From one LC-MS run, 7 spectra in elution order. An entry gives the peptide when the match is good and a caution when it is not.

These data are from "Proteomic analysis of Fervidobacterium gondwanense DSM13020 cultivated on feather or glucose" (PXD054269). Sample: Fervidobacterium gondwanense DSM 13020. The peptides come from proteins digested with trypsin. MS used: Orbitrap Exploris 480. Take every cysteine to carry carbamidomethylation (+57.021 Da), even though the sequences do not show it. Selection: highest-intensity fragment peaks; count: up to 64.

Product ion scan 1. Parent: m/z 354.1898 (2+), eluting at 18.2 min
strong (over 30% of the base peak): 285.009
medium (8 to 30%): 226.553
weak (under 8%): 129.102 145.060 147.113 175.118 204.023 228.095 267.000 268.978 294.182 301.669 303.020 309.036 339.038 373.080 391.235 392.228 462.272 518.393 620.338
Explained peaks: y(1) = 147.113; y(2) = 294.182; y(3) = 391.235; y(4) = 462.272; y(6) = 620.338; b(2) = 145.060; y(1)-H2O = 129.102; y(6)-H2O^2 = 301.669; b(3)-H2O = 228.095
Match: SGTAPFK [0.90]
Modified residues: none
Calculated mass: 706.3650 Da

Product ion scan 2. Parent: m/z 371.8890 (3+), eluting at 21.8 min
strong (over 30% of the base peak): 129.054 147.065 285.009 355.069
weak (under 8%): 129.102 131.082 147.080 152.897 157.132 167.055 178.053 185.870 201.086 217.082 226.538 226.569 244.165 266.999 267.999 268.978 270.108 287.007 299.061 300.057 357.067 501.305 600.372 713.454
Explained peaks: y(2) = 244.165; y(4) = 501.305; y(5) = 600.372; y(6) = 713.454; y(1)-H2O = 129.102; a(2) = 157.132
Match: IASELVEKPK [0.90]
Modified residues: none
Calculated mass: 1112.6441 Da

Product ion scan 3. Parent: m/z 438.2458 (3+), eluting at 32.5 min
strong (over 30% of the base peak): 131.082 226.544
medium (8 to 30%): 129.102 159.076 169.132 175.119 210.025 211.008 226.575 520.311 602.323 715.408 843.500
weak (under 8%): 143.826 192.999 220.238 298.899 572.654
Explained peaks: y(1) = 175.119; y(5) = 602.323; y(6) = 715.408; y(7) = 843.500; y(9)^2 = 520.311; b(2) = 159.076; a(2) = 131.082
Match: SADPVKINEAIR [0.99]
Modified residues: none
Calculated mass: 1311.7147 Da

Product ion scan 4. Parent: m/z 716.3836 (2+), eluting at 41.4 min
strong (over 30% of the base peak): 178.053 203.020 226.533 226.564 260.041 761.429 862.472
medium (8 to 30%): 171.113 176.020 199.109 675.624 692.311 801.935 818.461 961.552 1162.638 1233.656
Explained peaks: y(6) = 761.429; y(7) = 862.472; y(8) = 961.552; y(10) = 1162.638; y(11) = 1233.656; b(2) = 199.109; a(2) = 171.113
Match: TPASNVTPYVVQR [0.90]
Modified residues: none
Calculated mass: 1430.7518 Da

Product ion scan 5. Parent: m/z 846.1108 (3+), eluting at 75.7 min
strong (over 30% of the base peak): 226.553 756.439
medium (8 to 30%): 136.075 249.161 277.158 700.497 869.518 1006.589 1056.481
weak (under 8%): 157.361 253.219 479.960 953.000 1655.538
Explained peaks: y(7) = 756.439; y(8) = 869.518; y(9) = 1006.589; b(2) = 277.158; a(2) = 249.161; immonium Y = 136.075
Match: IYNQNGIEIGEVEAHIPASNVLR [0.60]

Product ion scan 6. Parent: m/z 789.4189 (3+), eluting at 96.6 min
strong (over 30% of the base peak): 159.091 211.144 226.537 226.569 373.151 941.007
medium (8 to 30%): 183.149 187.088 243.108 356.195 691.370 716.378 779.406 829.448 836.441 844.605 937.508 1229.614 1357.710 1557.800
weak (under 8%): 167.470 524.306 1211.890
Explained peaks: y(6) = 691.370; y(8) = 937.508; y(10) = 1229.614; y(11) = 1357.710; y(13) = 1557.800; y(13)^2 = 779.406; y(16)^2 = 941.007; b(3) = 373.151; IP-CO internal = 183.149; IP internal = 211.144; PLIAE internal = 524.306; immonium W = 159.091
Match: DAWIPLIAEKYEFVNSTTLR [0.90]
Modified residues: none
Calculated mass: 2365.2318 Da

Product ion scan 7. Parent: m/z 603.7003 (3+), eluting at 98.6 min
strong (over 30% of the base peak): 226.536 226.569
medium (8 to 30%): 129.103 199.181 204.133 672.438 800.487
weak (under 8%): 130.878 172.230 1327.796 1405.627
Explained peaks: y(2) = 204.133; y(6) = 672.438; y(7) = 800.487; y(1)-H2O = 129.103; a(2) = 199.181
Match: LLVKDAINAAQLLIEGK [0.60]